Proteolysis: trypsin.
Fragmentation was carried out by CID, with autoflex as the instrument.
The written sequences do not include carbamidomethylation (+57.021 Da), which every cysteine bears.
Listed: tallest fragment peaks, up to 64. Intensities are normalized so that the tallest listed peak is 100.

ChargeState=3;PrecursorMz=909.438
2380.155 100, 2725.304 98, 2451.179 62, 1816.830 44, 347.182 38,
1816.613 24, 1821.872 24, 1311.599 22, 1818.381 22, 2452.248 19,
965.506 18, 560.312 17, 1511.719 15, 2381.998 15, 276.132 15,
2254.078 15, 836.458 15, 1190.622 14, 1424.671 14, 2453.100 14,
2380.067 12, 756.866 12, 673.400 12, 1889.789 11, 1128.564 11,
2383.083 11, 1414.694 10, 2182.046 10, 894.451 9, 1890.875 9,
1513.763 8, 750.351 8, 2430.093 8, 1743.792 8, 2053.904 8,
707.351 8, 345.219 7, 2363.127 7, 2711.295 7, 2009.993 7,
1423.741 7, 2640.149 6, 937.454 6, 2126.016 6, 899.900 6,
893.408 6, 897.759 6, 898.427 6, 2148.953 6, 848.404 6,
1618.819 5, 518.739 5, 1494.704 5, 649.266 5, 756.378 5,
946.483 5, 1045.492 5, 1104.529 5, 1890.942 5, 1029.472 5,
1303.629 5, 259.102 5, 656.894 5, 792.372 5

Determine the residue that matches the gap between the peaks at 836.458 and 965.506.
Difference 129.048, in line with glutamate (E) (residue mass 129.043).

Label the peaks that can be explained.
345.219	y3
560.312	y5
673.400	y6
836.458	y7
965.506	y8
1128.564	y9
2009.993	y18
2182.046	y20
2380.155	y22
2451.179	y23
276.132	b2
1311.599	b13
1424.671	b14
1511.719	b15
1890.875	b18
2053.904	b19
2363.127	y22-NH3
1494.704	b15-NH3
1743.792	b17-H2O
2148.953	b20-H2O

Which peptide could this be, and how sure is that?
FQAPTGDGTHEAVLSSYEYLSQGLR
Chance of being right: 0.99

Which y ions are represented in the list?
y3, y5, y6, y7, y8, y9, y18, y20, y22 and y23.

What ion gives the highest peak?
m/z 2380.155, ion y22, the last 22 residues (PTGDGTHEAVLSSYEYLSQGLR), charge 1+.

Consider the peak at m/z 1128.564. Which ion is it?
The peak at m/z 1128.564 is y9: the last 9 residues (YEYLSQGLR), charge 1+.